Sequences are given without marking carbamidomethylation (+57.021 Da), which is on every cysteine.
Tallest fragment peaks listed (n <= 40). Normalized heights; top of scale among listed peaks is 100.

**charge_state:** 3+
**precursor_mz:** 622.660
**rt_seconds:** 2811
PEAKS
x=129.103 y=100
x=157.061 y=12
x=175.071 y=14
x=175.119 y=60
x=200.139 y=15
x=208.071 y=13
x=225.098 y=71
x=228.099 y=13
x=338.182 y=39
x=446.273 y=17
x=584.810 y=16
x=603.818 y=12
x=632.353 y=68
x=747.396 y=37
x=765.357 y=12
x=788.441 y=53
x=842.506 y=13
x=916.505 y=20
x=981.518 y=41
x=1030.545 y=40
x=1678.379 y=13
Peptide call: SSAKEPVHNQGVWASLR
Confidence: 0.90
PTMs: none | Molecular formula: C81H128N26O25 | Intensity explained: 46% | From protein: SET binding factor 2 (Sbf2, A0A8I6A009) | Location: 1310-1326 | Observed mass: 1864.958 Da
Peak annotations: y1 at 175.119, y4 at 446.273, y5 at 632.353, y7 at 788.441, y8 at 916.505, y9 at 1030.545, b2 at 175.071, b2-H2O at 157.061, b3-H2O at 228.099, internal-AK at 200.139

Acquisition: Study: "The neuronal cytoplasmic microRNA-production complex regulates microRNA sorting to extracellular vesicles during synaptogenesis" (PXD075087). The sample was prepared from Rattus norvegicus. Conditions of this sample: material: primary embryonic neurons; time: 7 days in vitro; treatment: TRBP antibody immunoprecipitation. Cleaved with trypsin. Instrument for these spectra: Q Exactive Plus.